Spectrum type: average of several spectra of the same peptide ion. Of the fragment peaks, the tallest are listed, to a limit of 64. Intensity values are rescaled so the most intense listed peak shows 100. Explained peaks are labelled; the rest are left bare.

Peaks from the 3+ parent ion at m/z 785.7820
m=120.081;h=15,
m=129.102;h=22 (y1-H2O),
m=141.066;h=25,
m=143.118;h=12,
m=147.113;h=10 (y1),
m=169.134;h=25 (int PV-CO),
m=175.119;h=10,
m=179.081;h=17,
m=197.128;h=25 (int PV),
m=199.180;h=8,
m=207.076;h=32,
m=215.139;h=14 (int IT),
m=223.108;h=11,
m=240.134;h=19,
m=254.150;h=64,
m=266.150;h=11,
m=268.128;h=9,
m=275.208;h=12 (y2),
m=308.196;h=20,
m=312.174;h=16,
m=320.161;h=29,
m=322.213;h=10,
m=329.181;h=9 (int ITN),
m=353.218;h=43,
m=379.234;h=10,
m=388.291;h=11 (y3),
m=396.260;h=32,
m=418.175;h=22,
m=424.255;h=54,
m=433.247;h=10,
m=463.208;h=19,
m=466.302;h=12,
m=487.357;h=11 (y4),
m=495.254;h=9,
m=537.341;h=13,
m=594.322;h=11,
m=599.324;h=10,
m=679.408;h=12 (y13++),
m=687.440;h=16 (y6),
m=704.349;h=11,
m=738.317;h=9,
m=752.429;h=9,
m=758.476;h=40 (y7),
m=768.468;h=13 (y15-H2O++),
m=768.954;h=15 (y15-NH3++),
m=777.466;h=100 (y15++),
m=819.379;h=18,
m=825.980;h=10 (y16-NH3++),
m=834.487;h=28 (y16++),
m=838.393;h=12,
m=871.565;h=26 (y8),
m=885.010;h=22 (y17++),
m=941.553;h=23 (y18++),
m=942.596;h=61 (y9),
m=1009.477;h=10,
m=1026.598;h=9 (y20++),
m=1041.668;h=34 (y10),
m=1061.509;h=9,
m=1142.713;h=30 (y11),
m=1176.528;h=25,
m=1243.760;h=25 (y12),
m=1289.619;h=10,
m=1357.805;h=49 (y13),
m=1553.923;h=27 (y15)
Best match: AC[+15.9949]IGIITNPVNTTVAIAAEVLKK
P(correct): 99%
Theoretical neutral mass: 2354.3243 Da; Intensity explained: 51%; Protein: Malate dehydrogenase (mdh, P61889); Taxon: Escherichia coli; Order taken from the database: A1-I3, G4-I5, P9-V10, A18-E19

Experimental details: Species sampled: Escherichia coli. Fragmentation mode: HCD.